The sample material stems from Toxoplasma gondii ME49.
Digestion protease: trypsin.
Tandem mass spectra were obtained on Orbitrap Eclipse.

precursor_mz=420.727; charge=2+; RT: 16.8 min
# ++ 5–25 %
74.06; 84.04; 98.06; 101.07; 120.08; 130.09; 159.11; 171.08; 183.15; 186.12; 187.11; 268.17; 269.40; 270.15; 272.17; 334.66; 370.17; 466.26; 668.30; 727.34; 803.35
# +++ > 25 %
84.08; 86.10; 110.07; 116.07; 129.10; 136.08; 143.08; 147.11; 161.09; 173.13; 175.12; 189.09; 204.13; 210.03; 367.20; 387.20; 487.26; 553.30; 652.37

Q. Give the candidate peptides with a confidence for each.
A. STVSVYGK
Confidence: 99%

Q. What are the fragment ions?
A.
| m/z | ion |
|---|---|
| 74.06 | imm T |
| 84.08 | imm K-NH3 |
| 129.10 | y1-H2O |
| 130.09 | y1-NH3 |
| 136.08 | imm Y |
| 147.11 | y1 |
| 161.09 | a2 |
| 171.08 | b2-H2O |
| 186.12 | y2-H2O |
| 187.11 | y2-NH3 |
| 189.09 | b2 |
| 204.13 | y2 |
| 270.15 | b3-H2O |
| 367.20 | y3 |
| 466.26 | y4 |
| 553.30 | y5 |
| 652.37 | y6 |

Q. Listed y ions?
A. y1, y2, y3, y4, y5 and y6.

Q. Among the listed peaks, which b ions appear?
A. b2.

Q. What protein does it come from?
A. Bacterial alpha-2-macroglobulin MG10 domain-containing protein (TGME49_288000, S8EWM8), residues 925 to 932.

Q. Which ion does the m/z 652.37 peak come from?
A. Assignment for m/z 652.37: y6, i.e. the last 6 residues (VSVYGK), charge 1+.